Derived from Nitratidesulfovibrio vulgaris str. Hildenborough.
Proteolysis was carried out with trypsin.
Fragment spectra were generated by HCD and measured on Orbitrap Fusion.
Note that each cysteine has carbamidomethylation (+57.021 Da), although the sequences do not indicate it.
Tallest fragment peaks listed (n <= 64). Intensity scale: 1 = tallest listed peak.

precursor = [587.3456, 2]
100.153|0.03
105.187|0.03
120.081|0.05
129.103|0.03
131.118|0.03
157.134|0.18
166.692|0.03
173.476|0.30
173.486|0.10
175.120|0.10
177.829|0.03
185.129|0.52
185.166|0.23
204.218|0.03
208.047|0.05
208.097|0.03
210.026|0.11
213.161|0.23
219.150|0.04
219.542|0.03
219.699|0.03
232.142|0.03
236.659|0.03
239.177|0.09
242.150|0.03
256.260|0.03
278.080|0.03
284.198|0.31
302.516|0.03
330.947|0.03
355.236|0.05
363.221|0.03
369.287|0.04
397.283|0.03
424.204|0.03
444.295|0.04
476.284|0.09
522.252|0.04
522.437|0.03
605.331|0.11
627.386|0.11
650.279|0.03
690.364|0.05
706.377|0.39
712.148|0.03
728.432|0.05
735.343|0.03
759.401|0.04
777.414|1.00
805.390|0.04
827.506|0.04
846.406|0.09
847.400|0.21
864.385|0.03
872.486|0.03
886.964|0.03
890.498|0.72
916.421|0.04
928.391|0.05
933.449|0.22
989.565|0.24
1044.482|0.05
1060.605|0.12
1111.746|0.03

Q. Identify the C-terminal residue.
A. Arginine, i.e. R.

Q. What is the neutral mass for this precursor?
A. The calculation (m/z − 1.00728) × 2 returns 1172.677 Da.

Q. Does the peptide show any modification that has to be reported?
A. Nope.

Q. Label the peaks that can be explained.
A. y1 175.12, y4 476.28, y5 605.33, y6 706.38, y7 777.41, y8 890.50, y9 989.57, y10 1060.61, b2 185.13, b3 284.20, b4 397.28, y7-H2O 759.40, y8-H2O 872.49, a2 157.13, a4 369.29, int VI-CO 185.17, int VI 213.16, int AVIA 355.24

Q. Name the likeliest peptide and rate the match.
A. IAVIATESTIR (very strong)
Likely also present: LQQDMDVLGR [z=2] - y2 232.14, b2 242.15, y4 444.30, y6 690.36, y7 805.39, y8 933.45